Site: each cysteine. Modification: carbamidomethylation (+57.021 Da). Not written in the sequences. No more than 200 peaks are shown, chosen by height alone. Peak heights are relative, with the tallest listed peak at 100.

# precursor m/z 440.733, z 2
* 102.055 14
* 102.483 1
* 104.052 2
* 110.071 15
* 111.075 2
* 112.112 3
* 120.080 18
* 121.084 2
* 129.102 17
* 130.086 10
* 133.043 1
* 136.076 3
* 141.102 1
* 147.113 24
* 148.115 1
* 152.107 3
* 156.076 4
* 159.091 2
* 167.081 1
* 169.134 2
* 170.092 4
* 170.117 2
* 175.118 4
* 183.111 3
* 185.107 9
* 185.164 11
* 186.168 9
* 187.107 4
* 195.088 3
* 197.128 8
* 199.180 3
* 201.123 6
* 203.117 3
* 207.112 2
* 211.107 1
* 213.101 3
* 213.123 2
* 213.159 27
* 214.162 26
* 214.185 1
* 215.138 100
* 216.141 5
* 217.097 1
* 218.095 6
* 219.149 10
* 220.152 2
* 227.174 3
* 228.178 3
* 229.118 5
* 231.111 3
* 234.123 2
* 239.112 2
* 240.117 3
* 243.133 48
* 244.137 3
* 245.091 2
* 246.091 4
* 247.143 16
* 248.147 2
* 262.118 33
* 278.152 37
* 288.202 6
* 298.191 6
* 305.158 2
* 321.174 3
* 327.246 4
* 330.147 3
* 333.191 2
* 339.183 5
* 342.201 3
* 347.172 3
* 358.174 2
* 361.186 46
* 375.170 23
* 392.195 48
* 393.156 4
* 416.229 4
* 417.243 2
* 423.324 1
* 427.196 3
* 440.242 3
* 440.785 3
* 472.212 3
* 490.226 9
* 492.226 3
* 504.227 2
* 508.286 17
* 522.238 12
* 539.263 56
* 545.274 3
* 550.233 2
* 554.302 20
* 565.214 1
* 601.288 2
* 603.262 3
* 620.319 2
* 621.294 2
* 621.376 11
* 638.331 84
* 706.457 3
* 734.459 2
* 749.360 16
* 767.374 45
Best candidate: LEVFNMK
Posterior probability: 99%
Next best: n/a
Calculated mass: 879.4524 Da
Explained intensity: 70%
Bonds covered: 6 of 6
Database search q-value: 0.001
Measured neutral mass: 879.451 Da
Stretches of unproven order: none
What each peak is: 102.055 -> imm(E) | 104.052 -> imm(M) | 120.080 -> imm(F) | 121.084 -> imm(F) iso1 | 129.102 -> y1-H2O | 130.086 -> y1-NH3 | 147.113 -> y1 | 148.115 -> y1 iso1 | 201.123 -> int. EV-CO | 211.107 -> int. EV-H2O | 215.138 -> a2 | 216.141 -> a2 iso1 | 218.095 -> int. NM-CO | 219.149 -> int. VF-CO | 220.152 -> int. VF-CO iso1 | 229.118 -> int. EV | 234.123 -> int. FN-CO | 243.133 -> b2 | 244.137 -> b2 iso1 | 246.091 -> int. NM | 247.143 -> int. VF | 248.147 -> int. VF iso1 | 262.118 -> int. FN | 278.152 -> y2 | 342.201 -> b3 | 361.186 -> int. VFN | 375.170 -> y3-NH3 | 392.195 -> y3 | 393.156 -> int. FNM | 490.226 -> int. EVFN | 492.226 -> int. VFNM | 522.238 -> y4-NH3 | 539.263 -> y4 | 638.331 -> y5 | 749.360 -> y6-H2O | 767.374 -> y6

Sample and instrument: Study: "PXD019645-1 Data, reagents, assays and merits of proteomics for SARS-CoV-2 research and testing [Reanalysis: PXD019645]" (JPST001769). Cleavage enzyme: trypsin. The instrument used was Orbitrap Fusion Lumos.